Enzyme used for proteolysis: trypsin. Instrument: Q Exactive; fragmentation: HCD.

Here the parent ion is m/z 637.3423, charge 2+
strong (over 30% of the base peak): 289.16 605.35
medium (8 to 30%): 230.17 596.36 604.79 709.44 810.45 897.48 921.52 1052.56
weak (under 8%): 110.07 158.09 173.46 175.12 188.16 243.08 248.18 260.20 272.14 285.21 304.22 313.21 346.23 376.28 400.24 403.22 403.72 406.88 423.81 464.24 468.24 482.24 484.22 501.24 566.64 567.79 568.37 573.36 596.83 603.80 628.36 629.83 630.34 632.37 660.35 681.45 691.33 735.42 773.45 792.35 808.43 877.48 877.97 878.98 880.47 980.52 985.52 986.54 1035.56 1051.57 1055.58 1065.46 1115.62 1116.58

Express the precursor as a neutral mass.
1272.670 Da = 2 × (m/z − 1.00728).

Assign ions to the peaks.
175.12 = y1 | 289.16 = y2 | 501.24 = y4 | 810.45 = y7 | 897.48 = y8 | 464.24 = b2 | 660.35 = b4 | 773.45 = b5 | 985.52 = b7 | 158.09 = y1-NH3 | 272.14 = y2-NH3 | 484.22 = y4-NH3 | 400.24 = b2-CH4SO | 596.36 = b4-CH4SO | 709.44 = b5-CH4SO | 921.52 = b7-CH4SO | 1035.56 = b8-CH4SO | 605.35 = precursor-CH4SO 2+ | 230.17 = intact tag

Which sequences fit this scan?
[TMT6plex]-M[Oxidation]SPVLPDNR
Estimated probability: 99%
Also possible: -